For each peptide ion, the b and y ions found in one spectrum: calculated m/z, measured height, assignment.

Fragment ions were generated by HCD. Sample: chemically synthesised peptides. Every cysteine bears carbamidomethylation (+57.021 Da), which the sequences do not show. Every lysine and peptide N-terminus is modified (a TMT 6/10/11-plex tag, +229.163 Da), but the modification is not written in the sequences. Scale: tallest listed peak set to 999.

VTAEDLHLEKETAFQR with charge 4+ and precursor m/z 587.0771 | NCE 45
175.119=220 <y1>
303.178=20 <y2>
329.239=210 <b1>
430.286=180 <b2>
450.246=30 <y3>
496.610=10 <y10(3+)>
498.272=30 <b7(2+)>
501.323=170 <b3>
521.283=50 <y4>
554.814=80 <b8(2+)>
619.341=170 <y8(2+)>
622.331=100 <y5>
630.366=170 <b4>
675.883=250 <y9(2+)>
744.412=90 <y10(2+)>
745.393=999 <b5>
751.373=60 <y6>
800.954=10 <y11(2+)>
858.477=190 <b6>
1108.631=10 <y7>
1237.674=10 <y8>

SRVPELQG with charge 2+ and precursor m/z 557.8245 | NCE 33
204.098=220 <y2>
317.182=90 <y3>
335.216=30 <b4(2+)>
399.737=719 <b5(2+)>
456.279=320 <b6(2+)>
473.303=140 <b2>
520.309=999 <b7(2+)>
543.277=150 <y5>
572.372=80 <b3>
642.346=60 <y6>
798.467=180 <b5>
911.551=210 <b6>

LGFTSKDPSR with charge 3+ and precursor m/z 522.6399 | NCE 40
175.119=300 <y1>
262.151=10 <y2>
343.254=70 <b1>
359.204=999 <y3>
400.276=80 <b2>
546.845=50 <b6(2+)>
547.344=100 <b3>
583.822=10 <y8(2+)>
604.358=619 <b7(2+)>
612.333=40 <y9(2+)>
648.392=30 <b4>
696.400=30 <b9(2+)>
735.424=20 <b5>
1223.658=10 <y9>

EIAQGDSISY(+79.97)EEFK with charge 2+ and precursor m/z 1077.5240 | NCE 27
359.213=519 <b1>
376.276=689 <y1>
472.297=539 <b2>
523.344=390 <y2>
543.334=370 <b3>
652.387=190 <y3>
671.393=539 <b4>
728.414=140 <b5>
781.429=80 <y4>
843.441=999 <b6>
930.473=130 <b7>
1024.459=140 <y5>
1043.557=230 <b8>
1111.491=310 <y6>
1130.589=50 <b9>
1224.575=90 <y7>
1311.607=619 <y8>
1426.634=80 <y9>
1483.656=210 <y10>
1502.661=50 <b11>
1631.704=110 <b12>
1682.751=190 <y12>
1778.772=100 <b13>
1795.835=80 <y13>

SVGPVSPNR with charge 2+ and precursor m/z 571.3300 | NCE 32
175.119=410 <y1>
317.202=420 <b1>
386.215=120 <y3>
416.271=350 <b2>
473.292=370 <b3>
669.413=619 <b5>
726.389=719 <y7>
756.445=999 <b6>
825.458=470 <y8>
967.541=450 <b8>

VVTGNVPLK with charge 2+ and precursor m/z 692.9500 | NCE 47
329.239=999 <b1>
376.276=569 <y1>
428.307=410 <b2>
489.360=130 <y2>
529.355=210 <b3>
586.413=729 <y3>
685.481=70 <y4>
700.419=629 <b5>
799.488=80 <b6>
856.545=30 <y6>
957.593=20 <y7>

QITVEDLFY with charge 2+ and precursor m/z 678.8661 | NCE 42
182.081=100 <y1>
329.150=60 <y2>
358.229=330 <b1>
471.313=240 <b2>
572.361=380 <b3>
671.429=210 <b4>
800.472=150 <b5>
915.498=999 <b6>
1028.583=40 <b7>

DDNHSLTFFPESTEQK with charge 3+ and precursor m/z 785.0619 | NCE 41
345.197=80 <b1>
356.167=789 <b4(2+)>
376.276=390 <y1>
399.683=999 <b5(2+)>
456.225=130 <b6(2+)>
460.224=500 <b2>
504.334=340 <y2>
506.749=100 <b7(2+)>
524.280=20 <y7(2+)>
574.267=949 <b3>
580.283=30 <b8(2+)>
633.377=190 <y3>
711.326=280 <b4>
734.425=140 <y4>
798.358=170 <b5>
821.457=260 <y5>
911.442=60 <b6>
950.499=110 <y6>
1012.490=30 <b7>
1047.552=310 <y7>
1159.558=20 <b8>
1194.620=30 <y8>